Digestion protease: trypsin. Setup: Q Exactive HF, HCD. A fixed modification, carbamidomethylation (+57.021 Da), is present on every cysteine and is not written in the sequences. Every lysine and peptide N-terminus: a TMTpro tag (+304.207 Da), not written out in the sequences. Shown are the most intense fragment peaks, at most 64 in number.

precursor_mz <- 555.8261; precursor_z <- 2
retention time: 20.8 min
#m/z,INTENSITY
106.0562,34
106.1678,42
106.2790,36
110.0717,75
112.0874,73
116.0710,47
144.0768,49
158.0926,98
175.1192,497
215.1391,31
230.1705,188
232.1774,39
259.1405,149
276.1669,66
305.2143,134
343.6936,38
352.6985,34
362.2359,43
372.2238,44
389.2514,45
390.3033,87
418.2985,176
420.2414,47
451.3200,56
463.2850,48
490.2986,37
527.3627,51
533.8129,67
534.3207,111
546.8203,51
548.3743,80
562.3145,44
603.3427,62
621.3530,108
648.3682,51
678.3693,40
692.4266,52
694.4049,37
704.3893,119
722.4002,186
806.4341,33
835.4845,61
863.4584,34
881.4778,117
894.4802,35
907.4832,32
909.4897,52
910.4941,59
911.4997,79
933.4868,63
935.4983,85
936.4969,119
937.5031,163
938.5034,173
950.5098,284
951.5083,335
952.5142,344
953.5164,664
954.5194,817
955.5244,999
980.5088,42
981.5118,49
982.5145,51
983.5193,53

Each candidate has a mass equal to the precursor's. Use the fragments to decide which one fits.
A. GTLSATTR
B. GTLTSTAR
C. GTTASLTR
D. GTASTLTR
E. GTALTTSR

Answer: D
Matches (b and y ions) = 6 for A, 4 for B, 8 for C, 11 for D and 5 for E.

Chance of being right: 0.99
Peak labels:
m/z 112.0874: immonium R-17
m/z 158.0926: y1-17
m/z 175.1192: y1
m/z 259.1405: y2-17
m/z 276.1669: y2
m/z 305.2143: intact tag
m/z 362.2359: b1
m/z 372.2238: y3-17
m/z 389.2514: y3
m/z 463.2850: b2
m/z 490.2986: y4
m/z 534.3207: b3
m/z 546.8203: parent-18(2+)
m/z 603.3427: b4-18
m/z 621.3530: b4
m/z 648.3682: y6
m/z 694.4049: a5
m/z 704.3893: b5-18
m/z 722.4002: b5
m/z 835.4845: b6